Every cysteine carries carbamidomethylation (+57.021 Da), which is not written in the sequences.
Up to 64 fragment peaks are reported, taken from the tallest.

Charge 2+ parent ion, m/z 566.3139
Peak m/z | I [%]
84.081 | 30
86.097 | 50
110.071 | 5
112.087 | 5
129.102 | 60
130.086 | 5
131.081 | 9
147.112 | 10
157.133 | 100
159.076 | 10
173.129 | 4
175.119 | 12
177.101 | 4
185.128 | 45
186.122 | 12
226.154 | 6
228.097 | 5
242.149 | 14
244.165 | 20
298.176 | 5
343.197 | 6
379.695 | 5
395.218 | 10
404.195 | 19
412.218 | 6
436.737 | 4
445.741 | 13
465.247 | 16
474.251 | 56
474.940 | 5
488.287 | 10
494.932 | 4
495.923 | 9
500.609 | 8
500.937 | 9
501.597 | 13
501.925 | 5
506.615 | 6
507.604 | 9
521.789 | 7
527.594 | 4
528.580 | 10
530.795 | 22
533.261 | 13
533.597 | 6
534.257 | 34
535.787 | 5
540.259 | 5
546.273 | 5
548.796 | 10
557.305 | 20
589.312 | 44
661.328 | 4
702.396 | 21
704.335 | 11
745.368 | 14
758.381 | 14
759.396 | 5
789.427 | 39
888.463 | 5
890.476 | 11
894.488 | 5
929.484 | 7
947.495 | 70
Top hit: ALGTSIGKCPK [99%]
Modifications: only the fixed ones
Formula: C48H86N14O15S
Error: +1.3 ppm
Explained intensity: 74%
From protein: Crooked neck-like protein 1 (Crnkl1, P63154)
Observed mass: 1130.613 Da
Residues whose order the peaks leave open: G7-K8
Matched peaks: 84.081 is imm. K-NH3, 86.097 is imm. L/I, 129.102 is y1-H2O+, 130.086 is y1-NH3+, 131.081 is internal-GT-CO, 147.112 is y1+, 157.133 is a2+, 159.076 is internal-GT, 185.128 is b2+, 186.122 is internal-GK, 226.154 is y2-H2O+, 242.149 is b3+, 244.165 is y2+, 343.197 is b4+, 395.218 is y7++, 404.195 is y3+, 412.218 is b5-H2O+, 436.737 is y8-H2O++, 445.741 is y8++, 465.247 is y9-H2O++, 474.251 is y9++, 521.789 is y10-H2O++, 530.795 is y10++, 557.305 is precursor-H2O++, 589.312 is y5+, 702.396 is y6+, 789.427 is y7+, 888.463 is b9+, 890.476 is y8+, 929.484 is y9-H2O+, 947.495 is y9+

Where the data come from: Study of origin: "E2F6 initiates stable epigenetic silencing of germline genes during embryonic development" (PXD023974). organism=Mus musculus. Recorded for this sample: strain: E14TG2a embryonic stem cells; material: nuclear extract; genotype: 3xHA-E2F6 expressing; treatment: anti-HA immunoprecipitation. Mass spectrometer used: Q Exactive Plus.